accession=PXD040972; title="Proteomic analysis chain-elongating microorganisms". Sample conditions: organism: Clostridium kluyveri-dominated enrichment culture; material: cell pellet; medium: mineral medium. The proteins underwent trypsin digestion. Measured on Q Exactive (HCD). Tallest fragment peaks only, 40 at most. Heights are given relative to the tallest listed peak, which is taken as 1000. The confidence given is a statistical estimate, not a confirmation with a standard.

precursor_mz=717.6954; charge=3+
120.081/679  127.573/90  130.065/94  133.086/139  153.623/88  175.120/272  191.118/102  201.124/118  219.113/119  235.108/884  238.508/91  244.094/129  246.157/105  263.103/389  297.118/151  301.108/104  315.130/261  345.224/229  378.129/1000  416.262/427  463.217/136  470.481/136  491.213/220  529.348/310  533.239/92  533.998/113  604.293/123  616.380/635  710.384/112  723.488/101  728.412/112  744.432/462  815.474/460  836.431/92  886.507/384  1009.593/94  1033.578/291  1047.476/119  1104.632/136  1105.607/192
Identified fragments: 175.120 = y1+ | 246.157 = y2+ | 345.224 = y3+ | 416.262 = y4+ | 529.348 = y5+ | 616.380 = y6+ | 744.432 = y7+ | 815.474 = y8+ | 886.507 = y9+ | 1033.578 = y10+ | 1104.632 = y11+ | 263.103 = b2+ | 378.129 = b3+ | 491.213 = b4+ | 604.293 = b5+ | 1047.476 = b9+ | 235.108 = a2+ | 463.217 = a4+ | 191.118 = internal AF-CO | 201.124 = internal SI | 219.113 = internal AF | 244.094 = internal NE | 297.118 = internal EAN-H2O | 315.130 = internal EAN | 120.081 = Imm-F
Candidates, best first:
* DFDLIEANEAFAAQSIAVAR | 99%
Mass error: -0.0 ppm
Share of listed intensity explained: 83%
Backbone bonds with an ion: 15 of 19
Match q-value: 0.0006
Precursor neutral mass: 2150.064 Da